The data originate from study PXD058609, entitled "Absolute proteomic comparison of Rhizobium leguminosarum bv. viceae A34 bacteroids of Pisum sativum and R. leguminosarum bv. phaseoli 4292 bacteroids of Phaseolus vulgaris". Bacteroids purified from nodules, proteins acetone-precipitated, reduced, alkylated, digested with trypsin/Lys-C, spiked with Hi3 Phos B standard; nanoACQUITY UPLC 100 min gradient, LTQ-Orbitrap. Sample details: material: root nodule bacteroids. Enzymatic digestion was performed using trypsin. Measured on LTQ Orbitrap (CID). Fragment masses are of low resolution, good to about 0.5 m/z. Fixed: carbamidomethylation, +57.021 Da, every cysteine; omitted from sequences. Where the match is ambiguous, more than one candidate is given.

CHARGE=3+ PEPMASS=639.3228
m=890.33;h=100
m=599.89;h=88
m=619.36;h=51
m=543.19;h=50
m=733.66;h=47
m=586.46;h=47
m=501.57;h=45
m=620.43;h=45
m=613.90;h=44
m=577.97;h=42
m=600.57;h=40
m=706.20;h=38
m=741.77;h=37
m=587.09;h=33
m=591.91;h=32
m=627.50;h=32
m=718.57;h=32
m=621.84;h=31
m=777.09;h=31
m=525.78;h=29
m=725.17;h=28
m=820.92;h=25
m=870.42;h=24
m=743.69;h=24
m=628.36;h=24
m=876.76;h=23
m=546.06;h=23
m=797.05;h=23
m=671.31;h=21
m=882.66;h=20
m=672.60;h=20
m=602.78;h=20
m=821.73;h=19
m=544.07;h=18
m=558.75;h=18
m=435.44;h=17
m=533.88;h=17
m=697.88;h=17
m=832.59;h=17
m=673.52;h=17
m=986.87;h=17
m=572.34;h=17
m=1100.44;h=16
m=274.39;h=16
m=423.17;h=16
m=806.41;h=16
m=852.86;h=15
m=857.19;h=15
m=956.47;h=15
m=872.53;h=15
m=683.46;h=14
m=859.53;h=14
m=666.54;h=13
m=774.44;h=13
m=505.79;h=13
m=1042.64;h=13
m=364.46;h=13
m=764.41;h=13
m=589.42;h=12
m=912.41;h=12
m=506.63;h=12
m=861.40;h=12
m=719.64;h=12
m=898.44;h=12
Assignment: HGTREVFEQNVLAAGCK [0.99]
Backbone bonds with an ion: 9 of 16; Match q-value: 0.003; Protein's organism: Rhizobium leguminosarum; Neutral mass: 1914.947 Da; Residues whose order the peaks leave open: T3-E8, G15-K17
Ions assigned: 533.88 b9-H2O++, 543.19 b9++, 599.89 b10++, 619.36 y6+, 706.20 b12++, 718.57 y7+, 719.64 y7+ isotope, 741.77 b13++, 777.09 b14++, 832.59 y8+, 861.40 y15++, 890.33 y16++, 956.47 b8+